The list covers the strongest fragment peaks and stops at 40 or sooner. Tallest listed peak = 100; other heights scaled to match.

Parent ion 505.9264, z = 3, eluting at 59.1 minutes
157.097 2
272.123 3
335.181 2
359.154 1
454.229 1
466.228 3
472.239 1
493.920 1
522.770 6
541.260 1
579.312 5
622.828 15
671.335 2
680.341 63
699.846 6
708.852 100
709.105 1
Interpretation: VGDSILFDKYSGSK (confident)
Explained intensity: 99%
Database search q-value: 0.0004
Peaks accounted for:
| m/z | ion |
|---|---|
| 157.097 | b2 |
| 272.123 | b3 |
| 335.181 | y6(2+) |
| 359.154 | b4 |
| 454.229 | b5-H2O |
| 466.228 | y8(2+) |
| 472.239 | b5 |
| 522.770 | y9(2+) |
| 541.260 | y5 |
| 579.312 | y10(2+) |
| 622.828 | y11(2+) |
| 671.335 | y12-H2O(2+) |
| 680.341 | y12(2+) |
| 699.846 | y13-H2O(2+) |
| 708.852 | y13(2+) |

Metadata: Proteins were proteolysed with trypsin. MS/MS on LTQ Orbitrap Velos, fragmentation by CID.